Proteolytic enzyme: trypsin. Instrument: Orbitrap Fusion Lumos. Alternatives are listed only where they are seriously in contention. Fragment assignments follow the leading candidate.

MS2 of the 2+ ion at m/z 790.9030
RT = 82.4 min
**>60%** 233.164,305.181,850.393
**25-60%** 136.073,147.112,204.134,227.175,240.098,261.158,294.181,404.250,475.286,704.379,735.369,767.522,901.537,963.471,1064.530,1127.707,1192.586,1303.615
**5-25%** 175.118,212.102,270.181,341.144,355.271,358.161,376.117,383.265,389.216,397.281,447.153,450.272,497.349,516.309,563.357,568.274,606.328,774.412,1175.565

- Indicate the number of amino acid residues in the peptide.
  Number of residues: 14.

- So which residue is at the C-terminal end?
  Residue: lysine (K).

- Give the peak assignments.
  147.112,y1
204.134,y2
233.164,a2
261.158,b2
305.181,y3
358.161,int. LDE
376.117,int. DEM
389.216,b3
404.250,y4
447.153,int. DEMA
475.286,y5
606.328,y6
735.369,y7
850.393,y8
963.471,y9
1064.530,y10
1175.565,y11-NH3
1192.586,y11
1303.615,y12-NH3

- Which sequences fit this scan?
  FLQQTLDEMAVTGK, probability 99%